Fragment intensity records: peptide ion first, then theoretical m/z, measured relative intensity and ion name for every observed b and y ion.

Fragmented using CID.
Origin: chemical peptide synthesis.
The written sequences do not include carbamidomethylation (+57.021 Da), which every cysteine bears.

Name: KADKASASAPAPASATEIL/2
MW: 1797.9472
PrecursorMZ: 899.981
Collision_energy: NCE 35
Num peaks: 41
315.166 2 b3
443.261 3 b4
475.276 1 y4
499.767 1 b11++
514.298 3 b5
546.313 1 y5
548.293 2 b12++
583.812 1 b13++
601.330 4 b6
627.328 2 b14++
633.345 2 y6
662.846 3 b15++
672.367 13 b7
704.383 6 y7
713.370 6 b16++
742.901 1 y16++
759.400 18 b8
777.892 36 b17++
800.415 2 y17++
801.435 34 y8
830.437 61 b9
834.434 100 b18++
835.933 10 y18++
872.472 7 y9
927.489 5 b10
969.525 41 y10
998.527 53 b11
1040.562 11 y11
1095.579 3 b12
1127.594 6 y12
1166.616 12 b13
1198.631 2 y13
1253.648 4 b14
1285.663 3 y14
1324.686 7 b15
1356.701 1 y15
1425.733 2 b16
1484.796 4 y16
1554.776 1 b17
1599.822 2 y17
1670.859 1 y18

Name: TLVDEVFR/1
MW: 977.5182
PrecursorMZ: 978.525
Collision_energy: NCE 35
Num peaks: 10
322.187 2 y2
421.256 19 y3
429.234 2 b4
550.298 100 y4
558.277 7 b5
657.345 4 b6
665.325 5 y5
764.394 3 y6
804.414 1 b7
877.478 1 y7

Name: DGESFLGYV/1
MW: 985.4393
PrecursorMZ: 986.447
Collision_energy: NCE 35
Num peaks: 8
451.255 3 y4
536.199 3 b5
598.324 3 y5
649.283 22 b6
685.356 3 y6
706.304 15 b7
869.368 100 b8
871.420 1 y8

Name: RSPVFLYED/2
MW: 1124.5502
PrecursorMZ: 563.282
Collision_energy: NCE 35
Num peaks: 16
244.140 2 b2
263.087 14 y2
294.169 2 b5++
350.711 3 b6++
426.151 37 y3
432.242 28 b7++
440.262 20 b4
496.764 100 b8++
539.235 20 y4
587.330 23 b5
686.303 17 y5
700.414 74 b6
785.372 3 y6
863.477 53 b7
882.424 3 y7
992.520 8 b8

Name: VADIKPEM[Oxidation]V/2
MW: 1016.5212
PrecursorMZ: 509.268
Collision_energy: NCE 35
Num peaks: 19
171.113 15 b2
265.122 5 y2
286.140 17 b3
310.160 1 y5++
377.211 1 b7++
394.164 3 y3
399.224 26 b4
424.215 6 y7++
450.728 47 b8++
459.734 14 y8++
491.217 86 y4
527.319 8 b5
619.312 46 y5
624.372 1 b6
732.396 20 y6
753.414 8 b7
847.423 100 y7
900.450 15 b8
918.460 12 y8

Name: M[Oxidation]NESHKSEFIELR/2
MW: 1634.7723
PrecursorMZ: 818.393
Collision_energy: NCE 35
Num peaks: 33
262.086 5 b2
288.203 43 y2
372.161 1 b6++
391.128 8 b3
403.724 1 y6++
415.677 1 b7++
417.246 12 y3
478.160 8 b4
511.287 4 y8++
530.330 12 y4
579.817 11 y9++
610.274 1 b10++
615.219 20 b5
623.333 8 y10++
674.796 2 b11++
677.398 32 y5
687.854 12 y11++
731.338 4 b12++
743.314 46 b6
744.876 16 y12++
806.441 21 y6
830.346 5 b7
893.473 100 y7
959.389 11 b8
1021.568 50 y8
1106.457 5 b9
1158.627 26 y9
1219.541 11 b10
1245.659 26 y10
1348.584 25 b11
1374.701 4 y11
1461.668 8 b12
1488.744 2 y12

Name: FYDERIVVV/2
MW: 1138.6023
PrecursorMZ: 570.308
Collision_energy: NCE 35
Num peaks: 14
217.155 16 y2
311.139 5 b2
316.223 2 y3
426.166 2 b3
462.235 23 b7++
511.769 100 b8++
555.209 1 b4
585.408 1 y5
711.310 3 b5
714.451 2 y6
824.394 8 b6
829.478 17 y7
923.462 58 b7
1022.531 16 b8

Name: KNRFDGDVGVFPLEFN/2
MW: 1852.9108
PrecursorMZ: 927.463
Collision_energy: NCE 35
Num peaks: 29
399.246 1 b3
409.172 2 y3
495.244 1 b9++
522.256 1 y4
546.315 2 b4
618.312 5 b11++
619.309 52 y5
661.342 37 b5
666.838 4 b12++
718.363 3 b6
723.380 18 b13++
766.377 51 y6
787.902 52 b14++
833.390 60 b7
861.436 42 b15++
863.415 6 y15++
865.445 3 y7
932.458 8 b8
989.480 4 b9
1021.535 23 y9
1088.548 70 b10
1136.562 1 y10
1193.584 11 y11
1235.617 100 b11
1332.670 2 b12
1445.754 4 b13
1574.796 2 b14
1611.780 2 y14
1725.823 3 y15

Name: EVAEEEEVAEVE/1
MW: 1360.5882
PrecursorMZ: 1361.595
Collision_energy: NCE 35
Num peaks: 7
558.241 1 b5
687.283 6 b6
816.326 7 b7
915.394 30 b8
986.431 30 b9
1115.474 76 b10
1214.542 100 b11